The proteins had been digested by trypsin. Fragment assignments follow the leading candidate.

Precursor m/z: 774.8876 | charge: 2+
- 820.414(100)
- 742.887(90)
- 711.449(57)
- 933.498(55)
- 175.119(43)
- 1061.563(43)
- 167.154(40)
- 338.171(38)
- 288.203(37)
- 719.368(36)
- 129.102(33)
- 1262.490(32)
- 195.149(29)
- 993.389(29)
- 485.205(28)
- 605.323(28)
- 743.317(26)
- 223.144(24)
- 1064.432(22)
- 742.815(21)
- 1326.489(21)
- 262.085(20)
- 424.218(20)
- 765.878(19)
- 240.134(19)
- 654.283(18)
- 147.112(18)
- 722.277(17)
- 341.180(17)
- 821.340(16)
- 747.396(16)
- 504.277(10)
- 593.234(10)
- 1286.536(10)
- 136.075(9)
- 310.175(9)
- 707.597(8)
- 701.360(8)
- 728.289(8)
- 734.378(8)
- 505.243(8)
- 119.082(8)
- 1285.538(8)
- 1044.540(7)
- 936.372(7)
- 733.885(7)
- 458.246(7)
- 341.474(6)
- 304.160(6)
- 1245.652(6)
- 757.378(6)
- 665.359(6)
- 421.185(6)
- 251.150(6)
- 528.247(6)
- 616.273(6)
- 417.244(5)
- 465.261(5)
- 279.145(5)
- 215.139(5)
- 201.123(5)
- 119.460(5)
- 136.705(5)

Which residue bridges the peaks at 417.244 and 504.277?
The residue matching the gap of 87.033 is serine (S), residue mass 87.032.

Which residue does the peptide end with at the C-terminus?
Residue: arginine (R).

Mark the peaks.
175.12 (y1+); 288.20 (y2+); 417.24 (y3+); 504.28 (y4+); 605.32 (y5+); 719.37 (y6+); 820.41 (y7+); 933.50 (y8+); 1061.56 (y9+); 240.13 (b2+); 341.18 (b3+); 616.27 (b5+); 701.36 (y6-H2O+); 458.25 (y8-H2O++); 1044.54 (y9-NH3+); 424.22 (b4-CH4SO+); 665.36 (b6-CH4SO+); 742.89 (precursor-CH4SO++); 765.88 (precursor-H2O++); 505.24 (int KTM[Oxidation]Q)

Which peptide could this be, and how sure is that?
1. [Gln->pyro-Glu]-QKTM[Oxidation]QLTNTSELR: 99%

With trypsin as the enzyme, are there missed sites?
The sequence shows 1: after K2.